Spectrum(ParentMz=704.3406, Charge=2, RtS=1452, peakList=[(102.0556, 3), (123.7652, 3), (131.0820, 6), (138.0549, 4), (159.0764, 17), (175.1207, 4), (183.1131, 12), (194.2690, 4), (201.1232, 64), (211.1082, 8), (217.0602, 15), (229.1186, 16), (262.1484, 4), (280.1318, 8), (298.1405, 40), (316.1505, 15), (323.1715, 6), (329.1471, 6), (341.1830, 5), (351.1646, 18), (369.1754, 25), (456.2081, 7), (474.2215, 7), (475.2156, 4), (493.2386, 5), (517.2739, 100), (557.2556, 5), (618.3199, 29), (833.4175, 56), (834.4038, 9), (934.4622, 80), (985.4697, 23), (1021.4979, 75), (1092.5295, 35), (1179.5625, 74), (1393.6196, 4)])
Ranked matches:
  EVSASTQSTPASSR	high
Theoretical neutral mass: 1406.6638 Da
Error: +2.1 ppm
Explained intensity: 84%
Cleavages seen: 9 of 13
Species: Homo sapiens
Observed mass: 1406.667 Da
Order not shown by the fragments: E1-V2, Q7-S8, P10-S12
Marked peaks:
- 102.0556: a1
- 131.0820: internal SA-CO
- 159.0764: internal SA
- 175.1207: y1
- 201.1232: a2
- 211.1082: b2-H2O
- 229.1186: b2
- 262.1484: y2
- 298.1405: b3-H2O
- 316.1505: b3
- 369.1754: b4-H2O
- 456.2081: b5-H2O
- 474.2215: b5
- 517.2739: y5
- 557.2556: b6-H2O
- 618.3199: y6
- 833.4175: y8
- 934.4622: y9
- 1021.4979: y10
- 1092.5295: y11
- 1179.5625: y12

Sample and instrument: The biological material was derived from Homo sapiens. The analysis was done without digesting the sample with a protease. The spectra were recorded on orbitrap.